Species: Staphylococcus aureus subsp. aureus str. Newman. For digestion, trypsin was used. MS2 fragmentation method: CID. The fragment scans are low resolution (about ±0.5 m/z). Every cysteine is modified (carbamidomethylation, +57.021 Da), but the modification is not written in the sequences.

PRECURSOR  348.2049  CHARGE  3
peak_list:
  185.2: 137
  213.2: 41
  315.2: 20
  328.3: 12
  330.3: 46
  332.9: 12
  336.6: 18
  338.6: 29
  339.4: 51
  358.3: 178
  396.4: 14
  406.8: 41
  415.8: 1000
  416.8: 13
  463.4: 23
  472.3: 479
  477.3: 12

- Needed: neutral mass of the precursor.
  First m/z − 1.00728, then × 3: 1041.593 Da.

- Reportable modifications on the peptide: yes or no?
  Yes. The peptide carries the following: a heavy SILAC label on R7 and a heavy SILAC label on R8.

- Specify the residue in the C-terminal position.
  R, that is, arginine.

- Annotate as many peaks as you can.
  185.2: y1; 358.3: y5²⁺; 415.8: y6²⁺; 472.3: y7²⁺; 213.2: b2; 406.8: y6-H2O²⁺; 463.4: y7-H2O²⁺

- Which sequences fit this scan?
  VIDHLNR(+10.01)R(+10.01)
Match confidence: 0.98

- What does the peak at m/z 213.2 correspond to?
  The peak at m/z 213.2 comes from b2, that is, the first 2 residues (VI), charge 1+.

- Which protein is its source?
  DEAD-box ATP-dependent RNA helicase CshA (cshA, Q99SH6), residues 130 to 137.

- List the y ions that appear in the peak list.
  y1, y5, y6 and y7.